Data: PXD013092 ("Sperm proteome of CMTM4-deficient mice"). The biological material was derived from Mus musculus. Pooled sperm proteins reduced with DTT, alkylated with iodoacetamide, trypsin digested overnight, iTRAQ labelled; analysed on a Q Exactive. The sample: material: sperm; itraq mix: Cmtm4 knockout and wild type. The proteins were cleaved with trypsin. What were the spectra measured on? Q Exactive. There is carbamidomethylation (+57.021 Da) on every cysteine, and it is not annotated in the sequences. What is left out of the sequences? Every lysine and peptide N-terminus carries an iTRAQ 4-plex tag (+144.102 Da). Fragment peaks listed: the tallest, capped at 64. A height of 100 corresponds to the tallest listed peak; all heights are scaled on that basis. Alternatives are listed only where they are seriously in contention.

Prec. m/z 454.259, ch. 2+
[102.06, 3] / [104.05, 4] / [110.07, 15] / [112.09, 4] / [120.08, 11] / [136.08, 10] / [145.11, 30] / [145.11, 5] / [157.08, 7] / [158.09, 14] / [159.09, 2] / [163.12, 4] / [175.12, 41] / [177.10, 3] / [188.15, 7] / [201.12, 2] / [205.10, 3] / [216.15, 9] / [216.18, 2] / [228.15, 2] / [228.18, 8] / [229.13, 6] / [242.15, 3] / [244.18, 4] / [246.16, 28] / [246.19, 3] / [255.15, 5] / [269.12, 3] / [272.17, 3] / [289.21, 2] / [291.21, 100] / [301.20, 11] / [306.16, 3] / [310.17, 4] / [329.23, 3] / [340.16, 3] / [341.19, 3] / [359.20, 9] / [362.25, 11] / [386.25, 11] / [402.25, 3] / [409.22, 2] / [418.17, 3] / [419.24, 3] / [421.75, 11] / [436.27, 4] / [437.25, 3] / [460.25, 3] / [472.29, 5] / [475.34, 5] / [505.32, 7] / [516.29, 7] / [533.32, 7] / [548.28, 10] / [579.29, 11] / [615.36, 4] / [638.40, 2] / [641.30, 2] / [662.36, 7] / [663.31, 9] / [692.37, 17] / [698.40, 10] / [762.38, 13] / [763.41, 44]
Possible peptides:
* ALGFEAR (0.99)
PTMs: only the fixed ones; Intensity explained: 37%; From protein: Peptide-N(4)-(N-acetyl-beta-glucosaminyl)asparagine amidase (Ngly1, Q9JI78); Neutral mass: 906.503 Da; Order not fixed by the main ion series: none
Assignments: y1 = 175.12, y2 = 246.16, y5 = 579.29, y6 = 692.37, b1 = 216.15, b2 = 329.23, b3 = 386.25, b4 = 533.32, b5 = 662.36, y1-NH3 = 158.09, y2-H2O = 228.15, y2-NH3 = 229.13, a1 = 188.15, a4 = 505.32, Imm-E = 102.06, Imm-R-NH3 = 112.09, Imm-F = 120.08, cleaved tag = 145.11